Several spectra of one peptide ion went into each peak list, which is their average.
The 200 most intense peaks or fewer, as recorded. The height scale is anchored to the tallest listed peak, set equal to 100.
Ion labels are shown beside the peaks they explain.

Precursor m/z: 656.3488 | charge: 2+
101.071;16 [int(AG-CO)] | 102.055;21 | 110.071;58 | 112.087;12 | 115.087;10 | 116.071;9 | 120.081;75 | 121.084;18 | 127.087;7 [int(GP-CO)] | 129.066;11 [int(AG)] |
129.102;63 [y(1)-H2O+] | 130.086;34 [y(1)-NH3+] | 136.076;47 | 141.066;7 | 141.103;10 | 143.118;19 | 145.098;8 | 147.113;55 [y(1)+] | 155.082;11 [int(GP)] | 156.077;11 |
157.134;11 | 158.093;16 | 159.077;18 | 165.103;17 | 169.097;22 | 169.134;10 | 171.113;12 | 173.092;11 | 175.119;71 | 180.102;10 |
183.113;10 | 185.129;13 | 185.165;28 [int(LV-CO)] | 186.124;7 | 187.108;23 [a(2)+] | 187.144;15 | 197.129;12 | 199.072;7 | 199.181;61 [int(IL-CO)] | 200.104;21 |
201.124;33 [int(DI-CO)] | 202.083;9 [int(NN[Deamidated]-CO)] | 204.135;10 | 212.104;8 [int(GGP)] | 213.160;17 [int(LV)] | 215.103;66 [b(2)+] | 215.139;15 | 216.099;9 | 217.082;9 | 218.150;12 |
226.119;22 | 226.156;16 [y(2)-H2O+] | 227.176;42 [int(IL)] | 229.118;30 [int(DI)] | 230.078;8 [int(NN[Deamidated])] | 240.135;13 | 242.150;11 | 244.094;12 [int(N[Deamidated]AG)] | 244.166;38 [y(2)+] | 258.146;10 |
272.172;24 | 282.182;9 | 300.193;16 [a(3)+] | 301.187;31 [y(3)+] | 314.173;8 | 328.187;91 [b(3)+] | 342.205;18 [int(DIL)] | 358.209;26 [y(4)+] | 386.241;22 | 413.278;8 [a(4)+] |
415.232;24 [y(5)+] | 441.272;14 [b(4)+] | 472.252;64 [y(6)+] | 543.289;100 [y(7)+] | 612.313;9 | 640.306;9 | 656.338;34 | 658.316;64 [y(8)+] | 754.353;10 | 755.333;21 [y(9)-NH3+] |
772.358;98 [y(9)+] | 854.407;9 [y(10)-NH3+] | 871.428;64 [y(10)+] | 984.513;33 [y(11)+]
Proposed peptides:
1. VDILVNN[Deamidated]AGGGGPK	95%
Monoisotopic mass: 1310.6830 Da; Bonds covered: 12 of 13

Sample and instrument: Source organism: Escherichia coli. Which fragmentation method? HCD.